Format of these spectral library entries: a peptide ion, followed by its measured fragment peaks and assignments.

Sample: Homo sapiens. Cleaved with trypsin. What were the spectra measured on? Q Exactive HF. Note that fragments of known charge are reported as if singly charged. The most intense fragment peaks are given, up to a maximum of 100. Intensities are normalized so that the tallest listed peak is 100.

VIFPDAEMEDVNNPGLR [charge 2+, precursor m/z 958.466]
175.119=18 [y1+]
185.092=17 [internal PD-CO]
185.165=74 [a2+]
213.087=48 [internal PD]
213.160=84 [b2+]
272.126=12
284.124=38 [internal PDA]
314.739=9
348.119=12
360.156=13 [internal FPD]
385.171=18
413.166=34 [internal PDAE]
431.190=9 [internal FPDA]
442.276=48 [y4+]
468.208=9
556.319=20 [y5+]
670.358=31 [y6+]
720.489=17
769.434=60 [y7+]
788.275=9
852.887=18
884.458=74 [y8+]
905.366=10
1013.492=77 [y9+]
1144.535=100 [y10+]
1204.572=9
1273.587=40 [y11+]
1322.631=12
1344.600=39 [y12+]
1459.640=34 [y13+]
1556.698=34 [y14+]
1556.713=75
1557.691=49 [y14+ isotope]
1703.761=14 [y15+]
1704.751=18 [y15+ isotope]
1776.051=11
ID confidence: 99%

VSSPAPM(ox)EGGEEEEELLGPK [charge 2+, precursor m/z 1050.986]
147.113=5 [y1+]
153.102=5
169.097=13 [b2-H2O+]
181.097=9
185.092=4 [internal SP]
193.128=3
238.118=9
244.165=8 [y2+]
245.095=13 [internal PM(ox)]
254.112=4
256.128=15 [b3-H2O+]
258.106=4
283.171=3
288.239=3
297.155=5
301.186=28 [y3+]
325.152=5
343.161=7 [internal SSPA]
374.136=13 [internal PM(ox)E]
385.169=4
414.272=8 [y4+]
480.100=4
527.353=5 [y5+]
541.002=3
654.028=4
682.264=4
785.437=5 [y7+]
830.736=4
831.370=20
834.392=4
882.413=5
914.463=8
1043.524=8 [y9+]
1229.575=9 [y11+]
1286.607=21 [y12+]
1288.574=5
1317.555=5
1415.635=14 [y13+]
1416.609=10
1595.719=22
1595.743=54 [y15-CH4SO+]
1597.711=6
1641.719=14 [y15-H2O+]
1648.785=5
1659.727=17
1659.740=100 [y15+]
1666.802=4
ID confidence: 99%